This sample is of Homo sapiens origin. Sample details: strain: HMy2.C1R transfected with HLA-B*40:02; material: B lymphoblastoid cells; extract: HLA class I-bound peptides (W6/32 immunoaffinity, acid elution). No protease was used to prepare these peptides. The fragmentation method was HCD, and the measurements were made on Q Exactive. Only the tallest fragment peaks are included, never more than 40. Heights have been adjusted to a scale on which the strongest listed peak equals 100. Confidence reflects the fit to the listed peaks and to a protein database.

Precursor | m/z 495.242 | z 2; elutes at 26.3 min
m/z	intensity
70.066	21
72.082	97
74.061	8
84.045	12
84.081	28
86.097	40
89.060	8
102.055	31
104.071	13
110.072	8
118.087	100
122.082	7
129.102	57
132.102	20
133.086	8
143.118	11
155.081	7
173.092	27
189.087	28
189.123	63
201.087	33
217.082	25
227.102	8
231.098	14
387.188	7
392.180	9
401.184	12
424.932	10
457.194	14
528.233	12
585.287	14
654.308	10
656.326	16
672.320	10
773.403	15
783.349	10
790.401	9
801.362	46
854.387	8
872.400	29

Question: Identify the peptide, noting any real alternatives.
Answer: SEKPETEAV (99%)

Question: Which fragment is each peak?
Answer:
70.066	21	imm. P
72.082	97	imm. V
74.061	8	imm. T
84.045	12	imm. E-H2O
84.081	28	imm. K-NH3
86.097	40	?
89.060	8	?
102.055	31	imm. E
104.071	13	?
110.072	8	?
118.087	100	y1
122.082	7	?
129.102	57	?
132.102	20	?
133.086	8	?
143.118	11	?
155.081	7	?
173.092	27	internal EA-CO
189.087	28	a2
189.123	63	y2
201.087	33	internal EA
217.082	25	b2
227.102	8	internal PE
231.098	14	internal ET
387.188	7	?
392.180	9	b7-H2O^2
401.184	12	b7^2
424.932	10	?
457.194	14	internal PETE
528.233	12	internal PETEA
585.287	14	?
654.308	10	b6-H2O
656.326	16	?
672.320	10	b6
773.403	15	y7
783.349	10	b7-H2O
790.401	9	?
801.362	46	b7
854.387	8	b8-H2O
872.400	29	b8

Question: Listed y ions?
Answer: y1, y2 and y7.

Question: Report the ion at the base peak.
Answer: Identity of m/z 118.087: y1 - the last residue (V), charge 1+.